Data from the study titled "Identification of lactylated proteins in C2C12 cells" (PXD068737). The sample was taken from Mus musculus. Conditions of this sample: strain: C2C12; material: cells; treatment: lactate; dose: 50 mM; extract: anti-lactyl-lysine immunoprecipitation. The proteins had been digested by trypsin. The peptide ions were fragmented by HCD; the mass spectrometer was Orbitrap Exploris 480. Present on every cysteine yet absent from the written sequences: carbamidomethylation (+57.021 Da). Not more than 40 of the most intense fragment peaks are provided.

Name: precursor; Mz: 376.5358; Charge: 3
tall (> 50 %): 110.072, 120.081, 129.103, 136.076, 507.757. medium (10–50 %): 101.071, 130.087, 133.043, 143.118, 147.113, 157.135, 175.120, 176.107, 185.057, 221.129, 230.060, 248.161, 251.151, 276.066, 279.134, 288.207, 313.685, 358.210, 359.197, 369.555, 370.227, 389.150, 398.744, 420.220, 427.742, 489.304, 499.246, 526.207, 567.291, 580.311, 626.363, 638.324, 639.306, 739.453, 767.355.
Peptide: ICDLHLQTK (99%)
Mods: only the fixed ones
Elemental formula: C48H82N14O15S
Error: +4.5 ppm
Explained intensity: 50%
Bond coverage: 7 of 8
Precursor neutral mass: 1126.586 Da
Order not shown by the fragments: L6-Q7
Matched peaks:
507.757 y8(2+)
129.103 y1-18
110.072 immonium H
147.113 y1
489.304 y4
248.161 y2
626.363 y5
313.685 y5(2+)
499.246 y8-17(2+)
133.043 immonium C(cam)
130.087 y1-17
526.207 internal CDLH
739.453 y6
427.742 y7(2+)
370.227 y6(2+)
389.150 b3
101.071 immonium Q
359.197 y3-17
358.210 y3-18